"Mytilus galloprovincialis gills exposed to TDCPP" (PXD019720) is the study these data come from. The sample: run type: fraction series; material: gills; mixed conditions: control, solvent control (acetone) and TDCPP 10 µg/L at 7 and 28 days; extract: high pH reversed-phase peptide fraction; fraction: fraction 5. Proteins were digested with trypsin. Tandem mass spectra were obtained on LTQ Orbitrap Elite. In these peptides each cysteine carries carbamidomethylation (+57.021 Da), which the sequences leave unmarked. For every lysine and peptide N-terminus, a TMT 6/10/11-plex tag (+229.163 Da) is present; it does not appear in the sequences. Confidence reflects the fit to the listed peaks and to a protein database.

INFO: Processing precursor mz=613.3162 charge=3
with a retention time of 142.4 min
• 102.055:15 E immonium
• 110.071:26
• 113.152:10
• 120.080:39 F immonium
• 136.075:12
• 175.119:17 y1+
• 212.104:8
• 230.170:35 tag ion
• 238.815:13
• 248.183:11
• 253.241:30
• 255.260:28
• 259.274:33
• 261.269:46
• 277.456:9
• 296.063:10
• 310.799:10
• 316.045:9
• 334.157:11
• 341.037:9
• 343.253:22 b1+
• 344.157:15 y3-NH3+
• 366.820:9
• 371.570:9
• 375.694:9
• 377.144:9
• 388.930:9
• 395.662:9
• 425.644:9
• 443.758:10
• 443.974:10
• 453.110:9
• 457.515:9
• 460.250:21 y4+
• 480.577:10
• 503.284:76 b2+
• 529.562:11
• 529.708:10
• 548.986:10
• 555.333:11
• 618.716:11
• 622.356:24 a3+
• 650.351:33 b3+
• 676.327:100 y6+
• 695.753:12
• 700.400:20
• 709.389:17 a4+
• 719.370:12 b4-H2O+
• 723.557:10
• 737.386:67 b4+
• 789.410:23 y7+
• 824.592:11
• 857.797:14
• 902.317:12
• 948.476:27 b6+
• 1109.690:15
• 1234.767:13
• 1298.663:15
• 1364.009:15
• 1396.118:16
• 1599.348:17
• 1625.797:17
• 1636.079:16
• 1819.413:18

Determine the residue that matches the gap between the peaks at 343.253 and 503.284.
The gap equals 160.031 and corresponds to cysteine (C) with carbamidomethylation, which has a residue mass of 160.031.

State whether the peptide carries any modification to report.
No modifications to list.

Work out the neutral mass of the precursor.
1836.927 Da, obtained as 3 × (m/z − 1.00728).

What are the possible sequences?
LCFSPNTISEVGER
Conf.: 99%

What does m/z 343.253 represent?
Ion b1+ is the peak at m/z 343.253: the first residue (L), charge 1+.

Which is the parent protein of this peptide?
Heterogeneous nuclear ribonucleoprotein L (MGAL_10B087621, A0A8B6DVD9), residues 595 to 608 (not unique: other genes encoding it, 1).

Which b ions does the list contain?
b1, b2, b3, b4 and b6.